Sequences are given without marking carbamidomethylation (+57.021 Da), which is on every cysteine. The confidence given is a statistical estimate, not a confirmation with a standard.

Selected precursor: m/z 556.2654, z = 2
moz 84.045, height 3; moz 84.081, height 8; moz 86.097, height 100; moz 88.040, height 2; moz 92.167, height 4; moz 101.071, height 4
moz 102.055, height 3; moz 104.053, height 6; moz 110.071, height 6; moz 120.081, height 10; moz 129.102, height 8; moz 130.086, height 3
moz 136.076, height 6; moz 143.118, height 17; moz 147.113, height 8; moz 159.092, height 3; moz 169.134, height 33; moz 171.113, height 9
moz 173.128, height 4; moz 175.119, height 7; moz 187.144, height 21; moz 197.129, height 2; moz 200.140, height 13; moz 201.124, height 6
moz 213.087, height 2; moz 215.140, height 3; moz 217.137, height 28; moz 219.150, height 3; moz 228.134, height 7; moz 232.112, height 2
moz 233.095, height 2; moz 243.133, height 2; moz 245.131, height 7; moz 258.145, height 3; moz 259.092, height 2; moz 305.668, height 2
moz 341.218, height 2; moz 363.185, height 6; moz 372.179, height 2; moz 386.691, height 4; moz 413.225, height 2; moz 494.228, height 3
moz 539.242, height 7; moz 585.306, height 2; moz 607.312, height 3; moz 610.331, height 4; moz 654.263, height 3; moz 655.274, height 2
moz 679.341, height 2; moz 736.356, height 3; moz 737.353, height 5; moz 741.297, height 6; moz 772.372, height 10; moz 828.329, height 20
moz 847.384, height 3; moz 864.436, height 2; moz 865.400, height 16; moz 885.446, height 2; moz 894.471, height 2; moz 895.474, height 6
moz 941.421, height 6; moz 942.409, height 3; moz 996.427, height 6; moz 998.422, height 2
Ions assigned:
mz,ion
86.097,immonium L/I
88.040,immonium D
120.081,immonium F
143.118,a2
171.113,b2
175.119,y1
539.242,y4
654.263,y5
741.297,y6
828.329,y7
941.421,y8
Proposed sequence: GLISSDGFCR, secure
Modifications: only the fixed ones; Molecular formula: C46H74N14O16S; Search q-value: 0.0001; Source protein: 1-phosphatidylinositol 4,5-bisphosphate phosphodiesterase (Plcb4, Q91UZ1); Location: 285-294; Species: Mus musculus; Residues whose order the peaks leave open: G1-L2, G7-C9

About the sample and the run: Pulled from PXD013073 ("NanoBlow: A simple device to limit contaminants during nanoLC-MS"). In terms of species, the sample is from Mus musculus. Sample details: material: brain tryptic digest; dose: 100 ng peptide injected. Proteins were digested with trypsin. Acquired on Q Exactive with HCD.